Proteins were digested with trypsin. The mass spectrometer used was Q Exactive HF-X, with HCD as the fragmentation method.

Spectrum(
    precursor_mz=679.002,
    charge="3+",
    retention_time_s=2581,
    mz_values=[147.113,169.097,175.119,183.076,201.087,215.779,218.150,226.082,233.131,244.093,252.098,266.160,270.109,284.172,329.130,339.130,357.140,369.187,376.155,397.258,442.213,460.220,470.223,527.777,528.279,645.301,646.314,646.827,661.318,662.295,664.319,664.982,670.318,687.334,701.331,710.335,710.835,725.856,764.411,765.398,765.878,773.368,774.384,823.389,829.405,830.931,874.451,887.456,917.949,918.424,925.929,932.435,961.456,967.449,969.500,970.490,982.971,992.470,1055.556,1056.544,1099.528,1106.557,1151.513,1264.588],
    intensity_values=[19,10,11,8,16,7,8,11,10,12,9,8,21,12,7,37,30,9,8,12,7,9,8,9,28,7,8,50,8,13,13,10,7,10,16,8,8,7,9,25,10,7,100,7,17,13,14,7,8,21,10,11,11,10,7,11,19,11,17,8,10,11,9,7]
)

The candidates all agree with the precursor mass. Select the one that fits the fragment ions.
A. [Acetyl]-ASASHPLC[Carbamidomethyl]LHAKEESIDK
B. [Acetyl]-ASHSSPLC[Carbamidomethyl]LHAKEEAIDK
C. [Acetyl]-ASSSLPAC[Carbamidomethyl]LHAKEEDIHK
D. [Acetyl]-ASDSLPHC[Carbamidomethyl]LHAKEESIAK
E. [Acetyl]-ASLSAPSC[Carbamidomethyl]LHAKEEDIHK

C: [Acetyl]-ASSSLPAC[Carbamidomethyl]LHAKEEDIHK.

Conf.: almost certain, 99%
Interpreted peaks: y_1 = 147.11, b_2-H2O = 183.08, b_2 = 201.09, y_2-H2O = 266.16, b_3-H2O = 270.11, y_2 = 284.17, int. PAC[Carbamidomethyl] = 329.13, b_4-H2O = 357.14, y_3 = 397.26, int. LPAC[Carbamidomethyl] = 442.21, b_5-H2O = 470.22, y_12(2+) = 725.86, y_13-NH3(2+) = 765.88, y_13(2+) = 774.38, y_14(2+) = 830.93, y_15(2+) = 874.45, y_16(2+) = 917.95, y_8 = 969.50, y_9 = 1106.56